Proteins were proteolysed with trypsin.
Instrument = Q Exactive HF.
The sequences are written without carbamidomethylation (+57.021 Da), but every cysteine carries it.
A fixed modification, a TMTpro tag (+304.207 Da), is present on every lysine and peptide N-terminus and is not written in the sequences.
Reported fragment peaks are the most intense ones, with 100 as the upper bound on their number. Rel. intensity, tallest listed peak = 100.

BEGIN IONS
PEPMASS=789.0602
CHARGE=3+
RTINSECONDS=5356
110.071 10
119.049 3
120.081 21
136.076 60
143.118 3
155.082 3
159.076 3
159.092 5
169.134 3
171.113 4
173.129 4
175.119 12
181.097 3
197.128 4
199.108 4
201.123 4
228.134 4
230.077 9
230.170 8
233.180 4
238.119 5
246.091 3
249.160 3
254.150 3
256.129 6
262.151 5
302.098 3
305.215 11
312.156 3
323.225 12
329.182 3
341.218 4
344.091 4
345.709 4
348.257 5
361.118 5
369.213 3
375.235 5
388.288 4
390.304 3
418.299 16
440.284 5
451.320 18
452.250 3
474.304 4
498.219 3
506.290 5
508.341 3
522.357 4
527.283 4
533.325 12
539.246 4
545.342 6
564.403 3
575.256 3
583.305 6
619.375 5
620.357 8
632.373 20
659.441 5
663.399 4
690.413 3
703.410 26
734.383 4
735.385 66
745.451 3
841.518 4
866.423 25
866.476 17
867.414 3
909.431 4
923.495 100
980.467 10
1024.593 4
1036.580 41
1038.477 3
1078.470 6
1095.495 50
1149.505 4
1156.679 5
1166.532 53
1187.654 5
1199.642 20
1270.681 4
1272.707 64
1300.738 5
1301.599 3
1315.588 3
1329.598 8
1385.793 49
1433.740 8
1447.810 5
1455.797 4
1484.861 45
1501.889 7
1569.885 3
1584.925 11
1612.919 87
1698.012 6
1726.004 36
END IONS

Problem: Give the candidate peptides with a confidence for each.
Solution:
#1 IDSDMNDAYLGYASAVISR - firm, 99%

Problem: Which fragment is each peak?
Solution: 136.08 = Y immonium; 143.12 = internal-LG-28; 159.08 = internal-AS; 171.11 = internal-LG; 173.13 = internal-IS-28; 175.12 = y1; 201.12 = internal-IS; 230.08 = internal-ND; 246.09 = internal-MN; 262.15 = y2; 305.22 = intact tag; 329.18 = internal-ASAV; 361.12 = internal-DMN; 375.24 = y3; 390.30 = a1; 418.30 = b1; 474.30 = y4; 533.33 = b2; 545.34 = y5; 620.36 = b3; 632.37 = y6; 703.41 = y7; 735.39 = b4; 866.42 = b5; 866.48 = y8; 923.50 = y9; 980.47 = b6; 1036.58 = y10; 1078.47 = b7-17; 1095.50 = b7; 1149.51 = b8-17; 1166.53 = b8; 1199.64 = y11; 1270.68 = y12; 1301.60 = a9; 1329.60 = b9

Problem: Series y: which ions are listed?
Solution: y1, y2, y3, y4, y5, y6, y7, y8, y9, y10, y11 and y12.

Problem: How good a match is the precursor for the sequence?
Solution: Calculated m/z: 789.0603; error: -0.2 ppm.

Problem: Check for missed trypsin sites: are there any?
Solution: None were missed.

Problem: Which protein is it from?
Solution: Integrin subunit alpha D (Itgam, A0A0G2K4L8), residues 395 to 413 (other genes whose proteins hold it: 1).